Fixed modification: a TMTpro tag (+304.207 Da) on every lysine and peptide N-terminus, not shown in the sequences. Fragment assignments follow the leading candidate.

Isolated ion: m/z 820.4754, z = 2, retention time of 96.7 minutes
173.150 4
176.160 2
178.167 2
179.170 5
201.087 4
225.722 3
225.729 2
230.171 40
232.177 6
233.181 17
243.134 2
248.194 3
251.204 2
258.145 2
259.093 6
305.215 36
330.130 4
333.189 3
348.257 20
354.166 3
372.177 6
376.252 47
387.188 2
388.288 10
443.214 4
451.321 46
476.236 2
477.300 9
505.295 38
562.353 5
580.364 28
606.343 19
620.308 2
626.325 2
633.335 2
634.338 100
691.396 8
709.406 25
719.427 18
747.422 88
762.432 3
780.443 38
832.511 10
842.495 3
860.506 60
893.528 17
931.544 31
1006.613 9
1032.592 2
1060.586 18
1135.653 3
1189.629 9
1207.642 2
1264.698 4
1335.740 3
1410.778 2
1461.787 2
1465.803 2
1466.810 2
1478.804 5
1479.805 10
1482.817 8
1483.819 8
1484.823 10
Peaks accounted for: y1 at 451.321, y2 at 580.364, y3 at 709.406, y4 at 780.443, y5 at 893.528, y6 at 1006.613, y7 at 1135.653, y8 at 1264.698, b1 at 376.252, b2 at 505.295, b3 at 634.338, b4 at 747.422, b5 at 860.506, b6 at 931.544, b7 at 1060.586, b8 at 1189.629, y2-H2O at 562.353, y3-H2O at 691.396, y4-H2O at 762.432, b5-H2O at 842.495, a1 at 348.257, a2 at 477.300, a3 at 606.343, a4 at 719.427, a5 at 832.511, a7 at 1032.592, internal-AE at 201.087, internal-EL at 243.134, internal-EE at 259.093, internal-AEE at 330.130, internal-EEL-H2O at 354.166, internal-EEL at 372.177, internal-LAEE at 443.214, cleaved tag at 305.215
Proposed sequence: AEELLAEEK
Confidence: 0.99
Runners-up: n/a
Calculated monoisotopic mass: 1638.9325 Da; Intensity explained: 81%; Bond coverage: 8 of 8; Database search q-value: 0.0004; Source protein: Dynamin-1-like protein (Dnm1l, O35303); Residues: 617-625; Species: Rattus norvegicus; Neutral mass: 1638.936 Da; Residues the ladder does not order: none

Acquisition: In terms of species, the sample is from Rattus norvegicus. Sample conditions: material: whole brain. The digestion used trypsin. Acquisition details: instrument Orbitrap Fusion, fragmentation HCD.